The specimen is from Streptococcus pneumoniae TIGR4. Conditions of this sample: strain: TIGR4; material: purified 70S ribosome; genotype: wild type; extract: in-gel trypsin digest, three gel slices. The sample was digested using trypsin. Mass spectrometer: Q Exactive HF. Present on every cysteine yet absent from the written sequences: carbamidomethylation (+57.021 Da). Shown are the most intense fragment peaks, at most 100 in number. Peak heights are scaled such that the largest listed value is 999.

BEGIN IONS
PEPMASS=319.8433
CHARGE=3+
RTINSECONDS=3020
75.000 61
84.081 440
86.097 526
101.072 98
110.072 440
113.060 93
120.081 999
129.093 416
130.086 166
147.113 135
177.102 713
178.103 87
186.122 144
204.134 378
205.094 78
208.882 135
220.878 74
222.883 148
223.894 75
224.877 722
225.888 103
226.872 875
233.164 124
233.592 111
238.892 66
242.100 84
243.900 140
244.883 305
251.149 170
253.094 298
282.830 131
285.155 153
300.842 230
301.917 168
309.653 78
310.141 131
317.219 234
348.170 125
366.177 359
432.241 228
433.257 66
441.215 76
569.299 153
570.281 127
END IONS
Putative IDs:
* AGFLHDIGK, probability 99%
Mods: none
Formula: C44H68N12O12
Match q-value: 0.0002
Source protein: Ribonuclease Y (rny, P67282)
Position in protein: 378-386
Observed mass: 956.508 Da
Residues the ladder does not order: A1-L4
Matched peaks: 120.081 = imm(F), 86.097 = imm(L/I), 110.072 = imm(H), 84.081 = imm(K-NH3), 204.134 = y2+, 366.177 = internal LHD, 317.219 = y3+, 432.241 = y4+, 130.086 = y1-NH3+, 285.155 = y5++, 569.299 = y5+, 186.122 = y2-H2O+, 147.113 = y1+, 101.072 = a2+